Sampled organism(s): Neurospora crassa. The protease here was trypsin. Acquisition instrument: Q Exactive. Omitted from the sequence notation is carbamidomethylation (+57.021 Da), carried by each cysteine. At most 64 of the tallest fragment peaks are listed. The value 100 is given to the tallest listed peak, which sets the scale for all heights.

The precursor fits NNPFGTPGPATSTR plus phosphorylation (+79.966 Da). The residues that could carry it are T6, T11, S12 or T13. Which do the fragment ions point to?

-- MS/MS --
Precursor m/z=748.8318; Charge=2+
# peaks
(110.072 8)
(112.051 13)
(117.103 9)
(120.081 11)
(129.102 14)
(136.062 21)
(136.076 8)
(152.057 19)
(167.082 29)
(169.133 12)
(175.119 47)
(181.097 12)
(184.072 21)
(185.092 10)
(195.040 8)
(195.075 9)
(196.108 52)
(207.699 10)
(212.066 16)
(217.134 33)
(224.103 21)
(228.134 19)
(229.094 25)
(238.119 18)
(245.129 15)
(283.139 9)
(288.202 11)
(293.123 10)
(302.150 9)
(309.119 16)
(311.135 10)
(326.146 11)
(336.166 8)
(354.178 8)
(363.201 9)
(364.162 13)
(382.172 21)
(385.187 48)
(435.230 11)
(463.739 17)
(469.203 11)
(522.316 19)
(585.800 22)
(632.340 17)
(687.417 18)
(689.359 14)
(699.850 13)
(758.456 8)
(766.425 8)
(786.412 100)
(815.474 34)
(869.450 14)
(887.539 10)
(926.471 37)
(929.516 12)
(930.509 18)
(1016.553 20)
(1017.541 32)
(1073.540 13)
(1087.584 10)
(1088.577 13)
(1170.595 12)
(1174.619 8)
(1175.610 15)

T6 is the modified position, so the peptide reads NNPFGT(ph)PGPATSTR. y6 at 632.340, y7 at 689.359 and y8 at 786.412 can be matched with the modification on T6, but not with it on T11. T6, not S12, is consistent with y6 at 632.340, y7 at 689.359 and y8 at 786.412. Take y6 at 632.340, y7 at 689.359 and y8 at 786.412: this evidence fits T6 and not T13.

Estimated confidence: confident
What each peak is: 175.119 [y1] | 363.201 [y3] | 632.340 [y6] | 689.359 [y7] | 786.412 [y8] | 229.094 [b2] | 326.146 [b3] | 869.450 [y9-H3PO4] | 435.230 [y9-H3PO4^2] | 926.471 [y10-H3PO4] | 463.739 [y10-H3PO4^2] | 1073.540 [y11-H3PO4] | 1170.595 [y12-H3PO4] | 585.800 [y12-H3PO4^2] | 212.066 [b2-NH3] | 309.119 [b3-NH3] | 699.850 [precursor-H3PO4^2] | 302.150 [internal PFG] | 120.081 [Imm-F]